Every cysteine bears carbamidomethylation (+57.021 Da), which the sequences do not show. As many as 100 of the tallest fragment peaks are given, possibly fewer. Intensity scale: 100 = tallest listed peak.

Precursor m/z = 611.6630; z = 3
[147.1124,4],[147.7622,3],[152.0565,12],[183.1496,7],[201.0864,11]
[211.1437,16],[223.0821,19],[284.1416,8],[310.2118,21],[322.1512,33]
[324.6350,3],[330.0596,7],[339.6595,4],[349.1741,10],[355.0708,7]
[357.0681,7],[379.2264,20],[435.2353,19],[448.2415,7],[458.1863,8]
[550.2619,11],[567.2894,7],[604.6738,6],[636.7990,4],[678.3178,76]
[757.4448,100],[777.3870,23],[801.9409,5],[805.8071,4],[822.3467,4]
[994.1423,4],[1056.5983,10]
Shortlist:
1) [Formyl]-GHVIDQVAEVPLVVSDK | high, 90%
Modified residues: formylation on the N-terminus; Theoretical neutral mass: 1831.9680 Da; Mass error: -0.4 ppm; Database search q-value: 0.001; Protein's organism: Caenorhabditis elegans; Stretches of unproven order: G1-H2, A8-V10, P11-V13, S15-D16
Interpreted peaks: 147.1124: y1+, 183.1496: int(PL-CO), 201.0864: int(AE), 211.1437: int(PL), 223.0821: b2+, 310.2118: int(VPL), 322.1512: b3+, 339.6595: b6++, 349.1741: y3+, 379.2264: y7++, 435.2353: b4+, 448.2415: y4+, 550.2619: b5+, 678.3178: b6+, 757.4448: y7+, 777.3870: b7+, 1056.5983: y10+

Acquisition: The sample originates from Caenorhabditis elegans. Conditions of this sample: material: whole worm lysate, RNA bait pulldown; time: gravid adult; medium: NGM plates with E. coli HB101. Protease for the digest: trypsin. Spectrometer: Q Exactive. These are deconvoluted peaks, so an ion of higher charge, the precursor included, can appear at its 1+ m/z.